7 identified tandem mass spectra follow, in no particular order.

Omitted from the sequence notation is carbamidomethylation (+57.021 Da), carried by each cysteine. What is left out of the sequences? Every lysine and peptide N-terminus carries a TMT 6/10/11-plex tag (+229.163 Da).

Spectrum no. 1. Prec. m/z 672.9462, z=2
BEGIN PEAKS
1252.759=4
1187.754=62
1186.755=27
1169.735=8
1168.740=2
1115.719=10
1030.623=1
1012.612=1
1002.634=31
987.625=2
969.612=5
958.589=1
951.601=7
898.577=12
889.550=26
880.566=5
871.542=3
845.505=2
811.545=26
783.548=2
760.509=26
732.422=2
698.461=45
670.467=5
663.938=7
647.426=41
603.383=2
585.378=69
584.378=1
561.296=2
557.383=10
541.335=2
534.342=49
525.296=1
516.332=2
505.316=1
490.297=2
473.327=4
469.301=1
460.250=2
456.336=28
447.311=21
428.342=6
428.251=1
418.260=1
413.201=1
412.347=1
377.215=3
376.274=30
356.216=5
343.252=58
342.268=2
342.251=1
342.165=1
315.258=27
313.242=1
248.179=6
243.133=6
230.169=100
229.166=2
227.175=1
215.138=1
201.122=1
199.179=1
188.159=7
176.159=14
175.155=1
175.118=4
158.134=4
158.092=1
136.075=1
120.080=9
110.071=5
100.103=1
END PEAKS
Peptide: LLEIISAK - 99%
Interpreted peaks:
m/z 199.179: II-28 internal
m/z 201.122: IS internal
m/z 215.138: LE-28 internal
m/z 227.175: II internal
m/z 230.169: cleaved tag
m/z 243.133: LE internal
m/z 315.258: a1
m/z 343.252: b1
m/z 356.216: LEI internal
m/z 376.274: y1
m/z 428.342: a2
m/z 447.311: y2
m/z 456.336: b2
m/z 469.301: LEII internal
m/z 516.332: y3-18
m/z 534.342: y3
m/z 557.383: a3
m/z 585.378: b3
m/z 647.426: y4
m/z 663.938: parent-18^2
m/z 670.467: a4
m/z 698.461: b4
m/z 760.509: y5
m/z 783.548: a5
m/z 811.545: b5
m/z 871.542: y6-18
m/z 880.566: b6-18
m/z 889.550: y6
m/z 898.577: b6
m/z 951.601: b7-18
m/z 969.612: b7
m/z 1002.634: y7

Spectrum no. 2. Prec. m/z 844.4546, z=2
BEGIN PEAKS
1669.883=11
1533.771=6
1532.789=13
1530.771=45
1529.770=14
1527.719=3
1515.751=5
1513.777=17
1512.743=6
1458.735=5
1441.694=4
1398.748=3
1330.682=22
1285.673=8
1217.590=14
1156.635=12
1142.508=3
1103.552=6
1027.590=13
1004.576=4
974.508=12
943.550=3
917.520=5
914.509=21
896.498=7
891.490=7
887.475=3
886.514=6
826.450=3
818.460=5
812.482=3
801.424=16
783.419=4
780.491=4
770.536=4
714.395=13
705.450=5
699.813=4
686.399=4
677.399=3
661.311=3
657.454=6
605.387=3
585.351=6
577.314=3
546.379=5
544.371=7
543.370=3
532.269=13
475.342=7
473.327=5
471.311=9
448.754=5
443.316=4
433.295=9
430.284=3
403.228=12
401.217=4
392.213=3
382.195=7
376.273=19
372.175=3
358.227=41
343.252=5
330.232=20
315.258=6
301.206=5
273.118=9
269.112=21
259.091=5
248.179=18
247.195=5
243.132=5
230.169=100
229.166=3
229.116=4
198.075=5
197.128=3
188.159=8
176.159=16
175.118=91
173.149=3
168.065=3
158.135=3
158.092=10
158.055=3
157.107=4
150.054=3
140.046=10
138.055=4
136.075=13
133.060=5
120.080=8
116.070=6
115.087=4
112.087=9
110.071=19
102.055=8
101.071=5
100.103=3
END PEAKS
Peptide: QLNESLIEELDR - 99%
Interpreted peaks:
m/z 101.071: imm. Q
m/z 102.055: imm. E
m/z 112.087: imm. R-17
m/z 157.107: y1-18
m/z 158.092: y1-17
m/z 175.118: y1
m/z 230.169: cleaved tag
m/z 273.118: y2-17
m/z 330.232: a1
m/z 358.227: b1
m/z 372.175: IEE internal
m/z 403.228: y3
m/z 443.316: a2
m/z 471.311: b2
m/z 532.269: y4
m/z 585.351: b3
m/z 661.311: y5
m/z 686.399: a4
m/z 714.395: b4
m/z 783.419: b5-18
m/z 801.424: b5
m/z 886.514: a6
m/z 887.475: y7
m/z 896.498: b6-18
m/z 914.509: b6
m/z 974.508: y8
m/z 1027.590: b7
m/z 1103.552: y9
m/z 1156.635: b8
m/z 1217.590: y10
m/z 1285.673: b9
m/z 1330.682: y11
m/z 1398.748: b10
m/z 1513.777: b11

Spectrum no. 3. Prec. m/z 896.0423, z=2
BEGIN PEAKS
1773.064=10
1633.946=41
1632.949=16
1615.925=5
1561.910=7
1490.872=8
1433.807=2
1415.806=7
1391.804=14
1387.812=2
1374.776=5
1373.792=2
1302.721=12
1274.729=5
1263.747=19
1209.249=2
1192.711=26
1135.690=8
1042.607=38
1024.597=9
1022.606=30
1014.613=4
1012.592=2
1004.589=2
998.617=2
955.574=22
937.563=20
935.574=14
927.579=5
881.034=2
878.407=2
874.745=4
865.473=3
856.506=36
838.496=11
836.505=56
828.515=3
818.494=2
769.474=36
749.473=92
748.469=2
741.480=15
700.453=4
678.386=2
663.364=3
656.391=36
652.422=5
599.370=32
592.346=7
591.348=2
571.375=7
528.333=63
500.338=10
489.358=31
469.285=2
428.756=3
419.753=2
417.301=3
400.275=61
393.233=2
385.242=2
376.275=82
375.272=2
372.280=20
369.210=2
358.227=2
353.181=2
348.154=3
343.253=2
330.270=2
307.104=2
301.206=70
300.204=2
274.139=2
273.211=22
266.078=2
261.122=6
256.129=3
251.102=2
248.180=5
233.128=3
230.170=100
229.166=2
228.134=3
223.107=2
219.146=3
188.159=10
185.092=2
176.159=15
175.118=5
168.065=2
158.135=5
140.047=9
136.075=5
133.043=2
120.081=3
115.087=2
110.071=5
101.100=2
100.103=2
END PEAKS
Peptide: AVQAGLSVSPYIK - 99%
Interpreted peaks:
m/z 136.075: imm. Y
m/z 185.092: SP internal
m/z 228.134: VQ internal
m/z 230.170: cleaved tag
m/z 233.128: PY-28 internal
m/z 256.129: SVS-18 internal
m/z 261.122: PY internal
m/z 273.211: a1
m/z 274.139: SVS internal
m/z 301.206: b1
m/z 348.154: SPY internal
m/z 372.280: a2
m/z 376.275: y1
m/z 400.275: b2
m/z 489.358: y2
m/z 500.338: a3
m/z 528.333: b3
m/z 571.375: a4
m/z 599.370: b4
m/z 652.422: y3
m/z 656.391: b5
m/z 741.480: a6
m/z 749.473: y4
m/z 769.474: b6
m/z 818.494: y5-18
m/z 828.515: a7
m/z 836.505: y5
m/z 838.496: b7-18
m/z 856.506: b7
m/z 927.579: a8
m/z 935.574: y6
m/z 937.563: b8-18
m/z 955.574: b8
m/z 1004.589: y7-18
m/z 1014.613: a9
m/z 1022.606: y7
m/z 1024.597: b9-18
m/z 1042.607: b9
m/z 1135.690: y8
m/z 1192.711: y9
m/z 1263.747: y10
m/z 1274.729: a11
m/z 1302.721: b11
m/z 1373.792: y11-18
m/z 1374.776: y11-17
m/z 1387.812: a12
m/z 1391.804: y11
m/z 1415.806: b12
m/z 1490.872: y12

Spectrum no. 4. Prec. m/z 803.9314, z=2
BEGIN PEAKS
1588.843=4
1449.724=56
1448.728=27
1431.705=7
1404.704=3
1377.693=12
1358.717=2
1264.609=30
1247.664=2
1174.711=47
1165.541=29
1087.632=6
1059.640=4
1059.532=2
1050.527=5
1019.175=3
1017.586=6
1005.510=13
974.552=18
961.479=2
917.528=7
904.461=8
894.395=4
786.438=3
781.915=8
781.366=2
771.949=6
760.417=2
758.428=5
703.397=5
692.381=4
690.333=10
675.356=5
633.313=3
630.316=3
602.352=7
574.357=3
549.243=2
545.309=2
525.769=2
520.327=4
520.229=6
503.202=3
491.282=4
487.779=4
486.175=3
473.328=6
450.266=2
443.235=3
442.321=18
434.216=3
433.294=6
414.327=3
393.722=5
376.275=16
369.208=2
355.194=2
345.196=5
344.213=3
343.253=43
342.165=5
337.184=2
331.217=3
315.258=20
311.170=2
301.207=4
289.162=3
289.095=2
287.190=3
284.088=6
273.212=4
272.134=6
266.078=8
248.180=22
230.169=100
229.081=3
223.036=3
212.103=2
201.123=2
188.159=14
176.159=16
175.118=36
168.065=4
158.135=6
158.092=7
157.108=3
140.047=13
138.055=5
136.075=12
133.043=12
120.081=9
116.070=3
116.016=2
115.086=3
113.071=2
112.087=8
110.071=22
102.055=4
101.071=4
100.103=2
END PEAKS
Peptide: LVCTTLGLCANR - 99%
Interpreted peaks:
m/z 112.087: imm. R-17
m/z 133.043: imm. C(cam)
m/z 157.108: y1-18
m/z 158.092: y1-17
m/z 175.118: y1
m/z 230.169: cleaved tag
m/z 272.134: y2-17
m/z 289.162: y2
m/z 315.258: a1
m/z 343.253: b1
m/z 414.327: a2
m/z 442.321: b2
m/z 503.202: y4-17
m/z 520.229: y4
m/z 574.357: a3
m/z 602.352: b3
m/z 633.313: y5
m/z 690.333: y6
m/z 703.397: b4
m/z 786.438: b5-18
m/z 904.461: y8
m/z 917.528: b6
m/z 974.552: b7
m/z 1005.510: y9
m/z 1059.640: a8
m/z 1087.632: b8
m/z 1165.541: y10
m/z 1247.664: b9
m/z 1264.609: y11

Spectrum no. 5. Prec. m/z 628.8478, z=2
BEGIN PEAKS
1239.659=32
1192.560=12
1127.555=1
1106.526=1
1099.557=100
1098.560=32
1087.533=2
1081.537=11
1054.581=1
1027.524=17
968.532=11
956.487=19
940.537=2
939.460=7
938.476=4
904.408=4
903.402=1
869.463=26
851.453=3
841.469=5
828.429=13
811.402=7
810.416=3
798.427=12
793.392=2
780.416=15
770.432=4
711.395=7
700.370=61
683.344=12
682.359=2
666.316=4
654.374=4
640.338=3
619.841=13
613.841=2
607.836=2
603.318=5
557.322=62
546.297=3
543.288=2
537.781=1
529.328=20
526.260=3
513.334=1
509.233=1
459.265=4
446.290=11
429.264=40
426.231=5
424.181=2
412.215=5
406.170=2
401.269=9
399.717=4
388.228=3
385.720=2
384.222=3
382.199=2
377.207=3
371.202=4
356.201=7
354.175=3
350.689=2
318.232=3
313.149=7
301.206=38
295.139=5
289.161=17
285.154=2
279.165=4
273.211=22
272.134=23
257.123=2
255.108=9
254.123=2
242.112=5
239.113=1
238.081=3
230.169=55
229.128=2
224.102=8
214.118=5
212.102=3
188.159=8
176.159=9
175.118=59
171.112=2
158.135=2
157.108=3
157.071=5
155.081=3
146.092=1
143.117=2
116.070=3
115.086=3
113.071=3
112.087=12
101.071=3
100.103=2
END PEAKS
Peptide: AQQPGSAVNR - 99%
Interpreted peaks:
m/z 101.071: imm. Q
m/z 112.087: imm. R-17
m/z 143.117: AV-28 internal
m/z 155.081: PG internal
m/z 157.108: y1-18
m/z 171.112: AV internal
m/z 175.118: y1
m/z 214.118: VN internal
m/z 224.102: PGS-18 internal
m/z 229.128: QQ-28 internal
m/z 230.169: cleaved tag
m/z 242.112: PGS internal
m/z 257.123: QQ internal
m/z 272.134: y2-17
m/z 273.211: a1
m/z 285.154: AVN internal
m/z 289.161: y2
m/z 301.206: b1
m/z 313.149: PGSA internal
m/z 350.689: y7^2
m/z 354.175: QQP internal
m/z 371.202: y3-17
m/z 388.228: y3
m/z 401.269: a2
m/z 412.215: PGSAV internal
m/z 429.264: b2
m/z 459.265: y4
m/z 526.260: PGSAVN internal
m/z 529.328: a3
m/z 546.297: y5
m/z 557.322: b3
m/z 603.318: y6
m/z 619.841: parent-18^2
m/z 654.374: b4
m/z 682.359: y7-18
m/z 683.344: y7-17
m/z 700.370: y7
m/z 711.395: b5
m/z 770.432: a6
m/z 780.416: b6-18
m/z 798.427: b6
m/z 810.416: y8-18
m/z 811.402: y8-17
m/z 828.429: y8
m/z 841.469: a7
m/z 851.453: b7-18
m/z 869.463: b7
m/z 938.476: y9-18
m/z 939.460: y9-17
m/z 940.537: a8
m/z 956.487: y9
m/z 968.532: b8

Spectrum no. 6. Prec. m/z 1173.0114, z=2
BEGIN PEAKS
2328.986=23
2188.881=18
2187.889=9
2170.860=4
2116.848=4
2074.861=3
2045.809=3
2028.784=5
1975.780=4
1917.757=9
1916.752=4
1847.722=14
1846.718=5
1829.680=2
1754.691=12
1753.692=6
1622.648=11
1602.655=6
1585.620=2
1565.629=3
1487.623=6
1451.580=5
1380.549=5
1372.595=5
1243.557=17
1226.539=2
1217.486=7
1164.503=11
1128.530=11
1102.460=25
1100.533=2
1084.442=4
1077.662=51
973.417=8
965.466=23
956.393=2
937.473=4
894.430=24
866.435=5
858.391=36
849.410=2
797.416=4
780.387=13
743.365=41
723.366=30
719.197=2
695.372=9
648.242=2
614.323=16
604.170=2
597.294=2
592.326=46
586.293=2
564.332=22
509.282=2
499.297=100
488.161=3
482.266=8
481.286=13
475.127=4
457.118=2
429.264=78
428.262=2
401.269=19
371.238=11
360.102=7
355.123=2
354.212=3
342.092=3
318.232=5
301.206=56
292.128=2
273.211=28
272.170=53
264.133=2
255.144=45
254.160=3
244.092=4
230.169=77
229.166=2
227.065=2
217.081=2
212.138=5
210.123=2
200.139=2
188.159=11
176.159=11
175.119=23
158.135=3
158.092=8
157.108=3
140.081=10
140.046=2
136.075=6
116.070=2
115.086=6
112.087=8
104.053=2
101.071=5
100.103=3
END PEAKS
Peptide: AQYMGNAYDEDDEDQVPR - 99%
Interpreted peaks:
m/z 101.071: imm. Q
m/z 104.053: imm. M
m/z 112.087: imm. R-17
m/z 136.075: imm. Y
m/z 157.108: y1-18
m/z 158.092: y1-17
m/z 175.119: y1
m/z 230.169: cleaved tag
m/z 244.092: DQ internal
m/z 254.160: y2-18
m/z 255.144: y2-17
m/z 264.133: QY-28 internal
m/z 272.170: y2
m/z 273.211: a1
m/z 292.128: QY internal
m/z 301.206: b1
m/z 342.092: DED-18 internal
m/z 354.212: y3-17
m/z 360.102: DED internal
m/z 371.238: y3
m/z 401.269: a2
m/z 429.264: b2
m/z 475.127: DEDD internal
m/z 481.286: y4-18
m/z 482.266: y4-17
m/z 488.161: DEDQ internal
m/z 499.297: y4
m/z 564.332: a3
m/z 592.326: b3
m/z 597.294: y5-17
m/z 614.323: y5
m/z 695.372: a4
m/z 723.366: b4
m/z 743.365: y6
m/z 780.387: b5
m/z 858.391: y7
m/z 866.435: a6
m/z 894.430: b6
m/z 937.473: a7
m/z 956.393: y8-17
m/z 965.466: b7
m/z 973.417: y8
m/z 1084.442: y9-18
m/z 1100.533: a8
m/z 1102.460: y9
m/z 1128.530: b8
m/z 1164.503: parent-17^2
m/z 1217.486: y10
m/z 1226.539: b9-17
m/z 1243.557: b9
m/z 1372.595: b10
m/z 1380.549: y11
m/z 1451.580: y12
m/z 1487.623: b11
m/z 1565.629: y13
m/z 1585.620: b12-17
m/z 1602.655: b12
m/z 1622.648: y14
m/z 1753.692: y15
m/z 1829.680: b14-17
m/z 1846.718: b14
m/z 1916.752: y16

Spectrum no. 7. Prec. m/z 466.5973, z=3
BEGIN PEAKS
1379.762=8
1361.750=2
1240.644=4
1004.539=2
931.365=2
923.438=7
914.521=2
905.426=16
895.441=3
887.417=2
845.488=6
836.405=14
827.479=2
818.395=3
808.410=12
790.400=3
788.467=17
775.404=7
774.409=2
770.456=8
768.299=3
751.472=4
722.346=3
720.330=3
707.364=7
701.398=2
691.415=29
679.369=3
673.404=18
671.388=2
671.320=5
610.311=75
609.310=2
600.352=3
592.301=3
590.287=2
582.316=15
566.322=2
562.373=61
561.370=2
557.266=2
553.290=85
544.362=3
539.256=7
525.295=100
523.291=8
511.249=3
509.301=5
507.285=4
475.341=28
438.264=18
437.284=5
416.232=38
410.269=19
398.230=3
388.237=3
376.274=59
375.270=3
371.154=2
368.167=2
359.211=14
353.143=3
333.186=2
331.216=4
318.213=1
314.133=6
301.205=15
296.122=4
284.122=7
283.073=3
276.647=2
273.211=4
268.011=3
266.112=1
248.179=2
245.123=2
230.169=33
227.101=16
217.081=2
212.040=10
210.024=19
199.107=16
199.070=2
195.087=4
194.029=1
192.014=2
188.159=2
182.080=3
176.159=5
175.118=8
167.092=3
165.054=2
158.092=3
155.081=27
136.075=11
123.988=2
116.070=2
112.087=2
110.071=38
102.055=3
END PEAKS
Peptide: EGHGPESVK - 99%
Interpreted peaks:
m/z 102.055: imm. E
m/z 110.071: imm. H
m/z 155.081: GP internal
m/z 167.092: GH-28 internal
m/z 195.087: GH internal
m/z 199.070: ES-18 internal
m/z 199.107: PE-28 internal
m/z 217.081: ES internal
m/z 227.101: PE internal
m/z 230.169: cleaved tag
m/z 266.112: GPE-18 internal
m/z 284.122: GPE internal
m/z 296.122: PES-18 internal
m/z 314.133: PES internal
m/z 331.216: a1
m/z 359.211: b1
m/z 371.154: GPES internal
m/z 376.274: y1
m/z 388.237: a2
m/z 416.232: b2
m/z 475.341: y2
m/z 525.295: a3
m/z 544.362: y3-18
m/z 553.290: b3
m/z 562.373: y3
m/z 582.316: a4
m/z 592.301: b4-18
m/z 610.311: b4
m/z 673.404: y4-18
m/z 679.369: a5
m/z 691.415: y4
m/z 707.364: b5
m/z 770.456: y5-18
m/z 788.467: y5
m/z 808.410: a6
m/z 818.395: b6-18
m/z 827.479: y6-18
m/z 836.405: b6
m/z 845.488: y6
m/z 895.441: a7
m/z 905.426: b7-18
m/z 923.438: b7

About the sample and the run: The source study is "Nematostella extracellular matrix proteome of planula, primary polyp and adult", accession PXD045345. The material is from Nematostella vectensis. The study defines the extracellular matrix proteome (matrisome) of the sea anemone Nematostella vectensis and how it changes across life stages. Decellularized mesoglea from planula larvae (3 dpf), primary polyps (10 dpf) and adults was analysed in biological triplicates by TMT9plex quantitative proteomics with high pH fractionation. enzyme=trypsin. Which instrument? Q Exactive.